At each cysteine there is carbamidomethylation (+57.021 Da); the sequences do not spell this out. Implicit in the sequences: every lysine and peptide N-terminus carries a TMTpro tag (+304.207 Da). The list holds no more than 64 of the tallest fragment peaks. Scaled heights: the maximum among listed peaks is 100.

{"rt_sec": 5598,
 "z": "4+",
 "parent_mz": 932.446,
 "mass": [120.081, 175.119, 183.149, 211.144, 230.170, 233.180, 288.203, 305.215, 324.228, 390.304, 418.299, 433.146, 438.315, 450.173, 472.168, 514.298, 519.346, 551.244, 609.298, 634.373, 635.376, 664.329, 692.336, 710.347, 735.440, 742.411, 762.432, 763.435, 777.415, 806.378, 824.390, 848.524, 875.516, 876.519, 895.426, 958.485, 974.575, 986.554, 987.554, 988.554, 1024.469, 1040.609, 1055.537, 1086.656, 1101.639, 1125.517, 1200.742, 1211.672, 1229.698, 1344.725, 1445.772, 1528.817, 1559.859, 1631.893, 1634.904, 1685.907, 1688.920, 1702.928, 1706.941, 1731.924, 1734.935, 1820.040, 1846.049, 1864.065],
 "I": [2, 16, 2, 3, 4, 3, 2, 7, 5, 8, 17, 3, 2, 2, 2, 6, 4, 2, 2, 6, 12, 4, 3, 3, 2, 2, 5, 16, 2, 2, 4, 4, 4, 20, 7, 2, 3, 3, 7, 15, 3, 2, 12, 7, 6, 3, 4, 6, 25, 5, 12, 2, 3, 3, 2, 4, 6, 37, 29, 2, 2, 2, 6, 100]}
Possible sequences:
- SCGTNAETPSGDDFSLSLVDSNLPSEVEPELR, probability 90%
Modifications: only the fixed ones | Chemical formula: C150[13C]7H249N39[15N]2O61S | Calculated mass: 3725.7539 Da | Explained intensity: 15% | Protein: Similar to human chromosome 17 open reading frame 75 (C10h17orf75, D3ZEJ9) | Position in protein: 171-202 | Organism: Rattus norvegicus | Residues whose order the peaks leave open: S1-G3, P9-L23, S25-E26, V27-E28, P29-E30
Peak assignments:
ion	m/z
immonium F	120.081
y1	175.119
y2	288.203
cleaved tag	305.215
y4	514.298
b3	609.298
b4-18	692.336
b4	710.347
y6	742.411
b5-18	806.378
b5	824.390
b6	895.426
y8	958.485
b7	1024.469
y9	1055.537
b8	1125.517

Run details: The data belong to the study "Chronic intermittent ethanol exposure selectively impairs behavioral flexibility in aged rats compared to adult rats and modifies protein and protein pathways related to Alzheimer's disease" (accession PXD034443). This sample is of Rattus norvegicus origin. Sample conditions: material: hippocampus; time: aged (70 weeks old at start); tmt mix: ethanol gavage and water gavage rats; fraction: 9. Protease used: trypsin. Instrument | Q Exactive HF.